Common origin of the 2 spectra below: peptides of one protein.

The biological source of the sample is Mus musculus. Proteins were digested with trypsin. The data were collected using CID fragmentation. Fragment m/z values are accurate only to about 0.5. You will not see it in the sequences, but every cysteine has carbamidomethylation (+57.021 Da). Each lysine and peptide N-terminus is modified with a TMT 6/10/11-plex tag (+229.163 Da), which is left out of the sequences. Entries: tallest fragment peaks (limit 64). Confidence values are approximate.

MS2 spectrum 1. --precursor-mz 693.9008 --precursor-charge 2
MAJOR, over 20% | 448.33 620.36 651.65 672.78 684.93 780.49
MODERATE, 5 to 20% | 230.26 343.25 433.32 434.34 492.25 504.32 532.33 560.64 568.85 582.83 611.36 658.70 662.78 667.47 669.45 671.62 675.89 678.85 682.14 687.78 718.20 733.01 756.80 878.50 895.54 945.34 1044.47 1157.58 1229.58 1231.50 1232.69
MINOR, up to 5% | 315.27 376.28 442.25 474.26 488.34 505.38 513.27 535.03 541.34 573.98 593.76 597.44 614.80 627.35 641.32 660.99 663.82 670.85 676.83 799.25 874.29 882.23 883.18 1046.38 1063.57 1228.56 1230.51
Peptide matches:
1. LVARPEPATGF (almost certain, 99%)
What each peak is: 492.25 is y5, 1044.47 is y10, 343.25 is b1 +L, 442.25 is b2 +V, 513.27 is b3 +A, 669.45 is b4 +R, 895.54 is b6 +PE, 448.33 is b6^2, 1063.57 is b8 +PA, 582.83 is b9^2 +T, 611.36 is b10^2 +G, 474.26 is y5-H2O, 878.50 is b6-NH3, 315.27 is a1, 684.93 is precursor-H2O^2

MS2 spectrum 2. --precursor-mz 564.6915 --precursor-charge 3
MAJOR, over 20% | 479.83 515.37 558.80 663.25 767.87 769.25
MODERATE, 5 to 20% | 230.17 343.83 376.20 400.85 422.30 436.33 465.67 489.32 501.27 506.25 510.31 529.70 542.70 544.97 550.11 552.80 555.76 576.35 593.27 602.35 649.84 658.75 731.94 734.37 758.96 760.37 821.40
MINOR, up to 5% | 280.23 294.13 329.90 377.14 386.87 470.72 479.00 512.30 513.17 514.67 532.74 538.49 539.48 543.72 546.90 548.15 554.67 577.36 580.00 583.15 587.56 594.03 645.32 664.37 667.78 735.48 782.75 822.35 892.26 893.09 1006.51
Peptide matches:
1. KVNASASSLK (almost certain, 99%)
What each peak is: 376.20 is y1 +K, 489.32 is y2 +L, 576.35 is y3 +S, 663.25 is y4 +S, 734.37 is y5 +A, 821.40 is y6 +S, 1006.51 is y8 +NA, 294.13 is b1^2 +K, 343.83 is b2^2 +V, 400.85 is b3^2 +N, 436.33 is b4^2 +A, 479.83 is b5^2 +S, 515.37 is b6^2 +A, 602.35 is b8^2 +SS, 658.75 is b9^2 +L, 470.72 is b5-H2O^2, 506.25 is b6-H2O^2, 593.27 is b8-H2O^2, 649.84 is b9-H2O^2, 550.11 is b7-H2O^2 or b7-NH3^2, 377.14 is y1 isotope, 577.36 is y3 isotope, 664.37 is y4 isotope, 735.48 is y5 isotope, 822.35 is y6 isotope

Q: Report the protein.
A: Fascin (Fscn1, Q61553).

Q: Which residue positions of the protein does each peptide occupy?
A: KVNASASSLK (32-41), LVARPEPATGF (202-212).

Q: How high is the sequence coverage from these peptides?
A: 21 of 493 residues covered (4%).